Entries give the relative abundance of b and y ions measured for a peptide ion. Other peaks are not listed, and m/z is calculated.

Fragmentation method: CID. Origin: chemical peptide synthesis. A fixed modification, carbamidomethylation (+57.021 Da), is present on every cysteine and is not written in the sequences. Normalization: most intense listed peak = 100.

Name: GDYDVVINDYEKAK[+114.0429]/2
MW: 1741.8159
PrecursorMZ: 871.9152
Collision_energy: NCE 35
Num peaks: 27
261.16 11 y1
332.19 16 y2
336.12 2 b3
451.15 12 b4
460.29 28 y3
491.24 1 y7++
547.78 2 y8++
550.21 36 b5
589.33 13 y4
597.31 2 y9++
646.85 4 y10++
649.28 38 b6
704.36 6 y11++
752.39 28 y5
762.37 27 b7
785.89 7 y12++
843.40 6 y13++
981.46 100 y7
991.44 6 b9
1094.55 94 y8
1154.50 5 b10
1193.62 67 y9
1283.54 10 b11
1292.68 7 y10
1407.71 1 y11
1411.64 7 b12
1482.67 34 b13

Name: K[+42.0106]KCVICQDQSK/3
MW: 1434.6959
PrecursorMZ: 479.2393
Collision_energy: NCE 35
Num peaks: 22
147.11 1 y1
234.14 6 y2
279.66 3 b4++
299.21 13 b2
303.15 3 y5++
336.20 34 b5++
362.20 7 y3
383.16 30 y6++
416.21 26 b6++
439.71 16 y7++
459.24 5 b3
537.76 5 b8++
558.31 55 b4
569.26 4 y9++
601.79 4 b9++
605.29 40 y5
633.30 3 y10++
645.30 4 b10++
671.39 24 b5
765.32 100 y6
831.42 3 b6
878.40 5 y7

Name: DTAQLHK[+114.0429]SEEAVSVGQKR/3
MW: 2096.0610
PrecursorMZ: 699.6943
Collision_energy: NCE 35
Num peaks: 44
217.08 3 b2
244.65 1 y4++
288.12 2 b3
294.18 2 y5++
303.21 3 y2
337.70 8 y6++
387.24 5 y7++
416.18 4 b4
422.75 8 y8++
431.27 5 y3
454.73 2 b7++
487.27 7 y9++
488.29 61 y4
498.25 2 b8++
529.26 11 b5
551.80 3 y10++
587.36 41 y5
595.31 11 y11++
627.29 6 b10++
662.81 24 b11++
666.32 8 b6
674.39 100 y6
712.34 23 b12++
716.38 19 y12++
755.86 5 b13++
773.46 29 y7
784.91 29 y13++
805.39 3 b14++
833.91 3 b15++
841.45 30 y14++
844.50 16 y8
897.93 19 b16++
905.48 9 y15++
908.46 5 b7
941.00 10 y16++
961.98 12 b17++
973.54 6 y9
995.49 3 b8
1102.59 1 y10
1124.53 4 b9
1189.62 2 y11
1253.58 3 b10
1324.61 2 b11
1423.68 2 b12

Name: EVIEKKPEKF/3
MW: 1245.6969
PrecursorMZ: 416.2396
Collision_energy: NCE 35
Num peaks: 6
324.69 17 y5++
388.74 50 y6++
453.26 17 y7++
509.80 50 y8++
520.28 17 y4
541.32 100 b9++

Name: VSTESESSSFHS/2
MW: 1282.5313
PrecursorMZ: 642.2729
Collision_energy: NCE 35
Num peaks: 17
417.20 7 b4
477.21 17 y4
504.23 4 b5
549.22 35 y10++
564.24 47 y5
589.75 31 b11++
592.74 16 y11++
633.27 100 b6
651.27 27 y6
720.30 6 b7
780.32 26 y7
807.34 3 b8
867.35 50 y8
996.39 17 y9
1041.44 4 b10
1097.44 20 y10
1184.47 4 y11

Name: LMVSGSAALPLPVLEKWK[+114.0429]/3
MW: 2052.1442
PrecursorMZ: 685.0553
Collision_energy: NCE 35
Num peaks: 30
245.13 10 b2
261.16 4 y1
344.20 5 b3
409.23 3 y5++
431.23 5 b4
447.24 5 y2
458.77 1 y6++
488.25 3 b5
507.29 38 y7++
575.29 9 b6
612.36 20 y9++
646.32 4 b7
668.90 14 y10++
704.37 24 y4
717.36 5 b8
783.46 12 y13++
803.97 6 b16++
811.97 46 y14++
817.46 15 y5
830.44 11 b9
855.48 51 y15++
897.01 20 b17++
905.02 100 y16++
916.53 4 y6
927.50 4 b10
970.54 5 y17++
1013.58 14 y7
1040.58 17 b11
1223.71 5 y9
1236.70 2 b13

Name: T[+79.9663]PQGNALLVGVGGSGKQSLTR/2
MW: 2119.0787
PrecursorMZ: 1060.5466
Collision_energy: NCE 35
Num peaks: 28
389.25 4 y3
476.28 3 y4
604.34 5 y5
732.44 1 y6
736.43 1 y15++
758.88 2 b16++
789.46 4 y7
828.97 2 y17++
857.48 100 y18++
866.42 2 b18++
876.49 10 y8
921.51 86 y19++
922.97 14 b19++
933.51 7 y9
970.04 65 y20++
973.49 3 b20++
974.47 2 b9
990.53 22 y10
1089.60 5 y11
1146.62 27 y12
1245.69 8 y13
1358.78 7 y14
1388.66 2 b15
1471.86 4 y15
1542.90 2 y16
1713.96 6 y18
1731.84 2 b18
1844.93 1 b19

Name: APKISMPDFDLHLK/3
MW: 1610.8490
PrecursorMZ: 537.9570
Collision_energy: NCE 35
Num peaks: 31
169.10 1 b2
255.67 3 y4++
260.20 5 y2
297.19 2 b3
314.68 4 b6++
363.20 2 b7++
386.72 38 y6++
397.26 6 y3
410.28 6 b4
420.72 15 b8++
492.76 100 y8++
494.25 5 b9++
497.31 9 b5
510.34 16 y4
551.77 3 b10++
558.28 9 y9++
601.80 7 y10++
608.31 1 b11++
625.37 24 y5
628.35 64 b6
658.34 16 y11++
676.84 15 b12++
722.39 23 y12++
725.40 2 b7
733.38 16 b13++
770.91 6 y13++
772.44 33 y6
840.43 16 b8
887.46 14 y7
984.51 19 y8
1102.52 1 b10